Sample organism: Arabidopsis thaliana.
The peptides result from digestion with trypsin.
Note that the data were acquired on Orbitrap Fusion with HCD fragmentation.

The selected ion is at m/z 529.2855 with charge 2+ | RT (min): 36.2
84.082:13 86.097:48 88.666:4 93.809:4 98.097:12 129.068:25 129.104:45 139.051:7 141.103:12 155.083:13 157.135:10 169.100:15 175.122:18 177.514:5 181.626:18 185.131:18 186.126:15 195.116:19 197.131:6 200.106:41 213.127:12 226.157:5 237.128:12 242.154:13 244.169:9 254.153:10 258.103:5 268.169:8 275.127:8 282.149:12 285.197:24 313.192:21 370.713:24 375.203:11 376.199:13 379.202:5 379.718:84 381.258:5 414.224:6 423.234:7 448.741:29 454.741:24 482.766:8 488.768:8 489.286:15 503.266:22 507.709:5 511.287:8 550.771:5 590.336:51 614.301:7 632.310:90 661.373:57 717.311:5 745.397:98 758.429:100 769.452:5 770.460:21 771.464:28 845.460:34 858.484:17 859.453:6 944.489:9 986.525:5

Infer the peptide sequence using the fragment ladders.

Precursor m/z 529.2855 at 2+ works out to 1056.556 Da neutral mass.

y series, read from the C-terminus, beginning at water plus a proton (19.018):
y1 175.122: +156.104 = R
y3 375.203: +200.081 = maybe A + E, or C + P; order not shown
y4 503.266: +128.063 = Q
y5 632.310: +129.044 = E
y6 745.397: +113.087 = L/I
y7 858.484: +113.087 = L/I
From the final y ion to the whole peptide (MH+): 199.08 = maybe A + Q; order not shown

The b series is read from the N-terminus and starts from a proton (1.007):
b? 129.068: +128.061 = maybe Q, or A + G; order not shown
b? 200.106: +71.038 = A
b? 313.192: +113.086 = L/I

Result: [128.061]ALLEQ[200.081]R, incomplete where a mass is shown. Leu and Ile weigh the same, so both are written L.

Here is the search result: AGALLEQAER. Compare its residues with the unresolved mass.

128.061: AG, 128.059 by calculation
200.081: AE, 200.080 by calculation
The peptide's calculated mass is 1056.556 Da.

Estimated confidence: 0.99
Fragment matches:
745.397: y6
632.310: y5
86.097: imm L/I
200.106: b3
129.068: b2
285.197: a4
503.266: y4
313.192: b4
175.122: y1
858.484: y7
242.154: internal GAL
375.203: y3
614.301: y5-H2O